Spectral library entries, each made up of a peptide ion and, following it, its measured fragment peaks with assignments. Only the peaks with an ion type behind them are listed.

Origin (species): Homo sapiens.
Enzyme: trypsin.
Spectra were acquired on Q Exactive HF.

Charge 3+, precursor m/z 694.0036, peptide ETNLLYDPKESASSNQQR
102.0552 33 a1
136.0753 83 Imm-Y
175.1184 89 y1
200.1389 47 NL-28 internal
203.1024 39 a2
213.0862 103 b2-18
216.0965 21 TN internal
226.1542 266 PK internal
228.1340 45 NL internal
231.0960 40 b2
327.1294 319 b3-18
341.2182 24 NLL internal
345.1383 110 b3
355.1975 85 PKE internal
431.2356 32 y3
440.2137 128 b4-18
567.7744 123 y10^2+
607.2955 87 y11-18^2+
607.7919 111 y11-17^2+
616.3049 999 y11^2+
632.3072 98 y5
719.3459 178 y6
755.3446 77 y13^2+
790.3749 91 y7
811.8879 48 y14^2+
868.4281 28 y15^2+
877.4088 253 y8
925.4468 34 y16^2+
1006.4538 338 y9
1231.6025 150 y11
Confidence: high, 99%

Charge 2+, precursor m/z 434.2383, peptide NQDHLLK
101.0712 155 Imm-Q
110.0715 225 Imm-H
129.1025 999 y1-18
130.0864 371 y1-17
147.1127 524 y1
226.0816 44 b2-17
260.1960 51 y2
366.1788 140 DHL internal
373.2798 45 y3
495.1934 53 b4
510.3397 82 y4
608.2788 67 b5
625.3658 141 y5
Confidence: high, 99%

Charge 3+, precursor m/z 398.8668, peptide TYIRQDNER
101.0714 298 Imm-Q
102.0553 31 Imm-E
112.0870 62 Imm-R-17
136.0756 538 Imm-Y
158.0929 98 y1-17
175.1190 495 y1
237.1231 717 a2
304.1609 24 y2
400.6855 73 y6-17^2+
409.2009 117 y6^2+
418.2043 225 y3
457.2298 115 y7-17^2+
465.7412 999 y7^2+
513.2768 82 IRQD internal
533.2314 30 y4
538.7571 29 y8-17^2+
547.2737 421 y8^2+
644.2626 18 y5-17
661.2846 108 y5
800.3625 106 y6-17
Confidence: high, 99%

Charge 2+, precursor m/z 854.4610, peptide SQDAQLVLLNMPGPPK
129.1026 362 y1-18
216.0987 333 b2
314.0963 119 b3-17
315.1275 104 QDA internal
331.1248 370 b3
341.2192 495 y3
402.1620 107 b4
428.2107 84 DAQL internal
495.2922 999 y5
626.3324 94 y6
643.2982 118 b6
740.3748 123 y7
966.5398 370 y9
1065.6091 189 y10
Confidence: high, 99%